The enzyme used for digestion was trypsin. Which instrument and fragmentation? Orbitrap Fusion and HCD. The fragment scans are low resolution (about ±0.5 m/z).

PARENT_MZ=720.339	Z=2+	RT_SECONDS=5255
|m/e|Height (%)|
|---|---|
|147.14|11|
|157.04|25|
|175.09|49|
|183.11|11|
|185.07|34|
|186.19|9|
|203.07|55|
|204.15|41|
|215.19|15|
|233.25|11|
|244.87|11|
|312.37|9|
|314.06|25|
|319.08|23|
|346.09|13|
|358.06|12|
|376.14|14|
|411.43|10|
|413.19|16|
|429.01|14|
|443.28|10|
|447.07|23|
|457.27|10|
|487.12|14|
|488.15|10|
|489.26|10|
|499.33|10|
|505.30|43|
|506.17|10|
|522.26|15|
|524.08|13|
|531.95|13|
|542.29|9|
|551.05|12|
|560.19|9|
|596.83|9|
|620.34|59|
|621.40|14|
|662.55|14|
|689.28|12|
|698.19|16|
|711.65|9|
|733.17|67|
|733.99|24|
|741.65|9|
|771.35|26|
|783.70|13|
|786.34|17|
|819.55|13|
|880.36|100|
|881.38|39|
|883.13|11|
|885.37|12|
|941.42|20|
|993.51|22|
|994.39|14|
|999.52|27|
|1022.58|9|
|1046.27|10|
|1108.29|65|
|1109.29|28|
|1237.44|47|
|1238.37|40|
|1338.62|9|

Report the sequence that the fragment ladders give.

With a charge of 2+, the precursor at m/z 720.339 amounts to 1438.663 Da as a neutral molecule.

The y ladder begins at 19.018 (water plus a proton) and is read from the C-terminus:
y1 147.14: +128.12 = K/Q
y3 319.08: +171.94 = a gap that may be A + T, or D + G (this step gives no order)
y4 505.30: +186.22 = W
y5 620.34: +115.04 = D
y6 733.17: +112.83 = L/I
y7 880.36: +147.19 = F
y8 993.51: +113.15 = L/I
y9 1108.29: +114.78 = D
y10 1237.44: +129.15 = E
y11 1338.62: +101.18 = T
Spacing between the final y ion and MH+: 101.05 = T

b series, read from the N-terminus, beginning at a proton (1.007):
b2 203.07: +202.06 = a gap that may be A + M, or D + S, or T + T (this step gives no order)
b4 447.07: +244.00 = a gap that may be D + E, or F + P, or L/I + M, or M(+15.99) + P (this step gives no order)
b5 560.19: +113.12 = L/I

The steps fix TTEDLFLDW<gap 171.94>(K/Q), where a mass stands for residues that they leave open. Any L could be I.

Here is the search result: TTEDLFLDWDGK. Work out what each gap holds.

DG weighs 172.048, for the gap of 171.94.
Peptide mass: 1438.662 Da (calculated).

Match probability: 0.99
Interpreted peaks:
  147.14 y1
  175.09 a2
  185.07 b2-H2O
  203.07 b2
  314.06 b3-H2O
  319.08 y3
  429.01 b4-H2O
  447.07 b4
  487.12 y4-H2O
  505.30 y4
  506.17 y4 iso1
  542.29 b5-H2O
  560.19 b5
  620.34 y5
  621.40 y5 iso1
  689.28 b6-H2O
  733.17 y6
  733.99 y6 iso1
  880.36 y7
  881.38 y7 iso1
  993.51 y8
  994.39 y8 iso1
  1108.29 y9
  1109.29 y9 iso1
  1237.44 y10
  1238.37 y10 iso1
  1338.62 y11